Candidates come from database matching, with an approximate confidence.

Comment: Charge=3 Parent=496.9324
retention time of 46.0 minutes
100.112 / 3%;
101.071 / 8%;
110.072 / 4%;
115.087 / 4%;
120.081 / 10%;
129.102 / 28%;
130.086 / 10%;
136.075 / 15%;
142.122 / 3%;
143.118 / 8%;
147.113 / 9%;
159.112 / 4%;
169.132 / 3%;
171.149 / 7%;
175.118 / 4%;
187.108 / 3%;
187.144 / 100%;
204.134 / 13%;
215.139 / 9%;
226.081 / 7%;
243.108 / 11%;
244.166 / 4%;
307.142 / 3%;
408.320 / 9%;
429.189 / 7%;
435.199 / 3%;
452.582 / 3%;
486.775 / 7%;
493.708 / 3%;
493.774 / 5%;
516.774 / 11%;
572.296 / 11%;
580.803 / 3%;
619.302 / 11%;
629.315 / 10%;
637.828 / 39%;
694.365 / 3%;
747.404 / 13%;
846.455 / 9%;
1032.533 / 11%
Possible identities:
1. TINQWVKGQTEGK, 99%
Molecular formula: C65H105N19O21; Calculated monoisotopic mass: 1487.7732 Da; Mass error: +1.4 ppm; Explained intensity: 75%; Species: Homo sapiens
Marked peaks:
100.112 / 3% none;
101.071 / 8% Imm-Q;
110.072 / 4% none;
115.087 / 4% none;
120.081 / 10% none;
129.102 / 28% y1-H2O;
130.086 / 10% y1-NH3;
136.075 / 15% none;
142.122 / 3% none;
143.118 / 8% none;
147.113 / 9% y1;
159.112 / 4% none;
169.132 / 3% none;
171.149 / 7% none;
175.118 / 4% none;
187.108 / 3% y2-NH3;
187.144 / 100% a2;
204.134 / 13% y2;
215.139 / 9% b2;
226.081 / 7% none;
243.108 / 11% internal NQ;
244.166 / 4% none;
307.142 / 3% none;
408.320 / 9% none;
429.189 / 7% internal NQW;
435.199 / 3% none;
452.582 / 3% none;
486.775 / 7% none;
493.708 / 3% none;
493.774 / 5% none;
516.774 / 11% y9^2;
572.296 / 11% y10-NH3^2;
580.803 / 3% y10^2;
619.302 / 11% y6;
629.315 / 10% y11-NH3^2;
637.828 / 39% y11^2;
694.365 / 3% y12^2;
747.404 / 13% y7;
846.455 / 9% y8;
1032.533 / 11% y9

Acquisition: Source species: Homo sapiens. Experimental condition: clinical group: acute myeloid leukemia; method: Q Exactive LC-MS/MS. Digested with trypsin. Tandem mass spectra were obtained by HCD.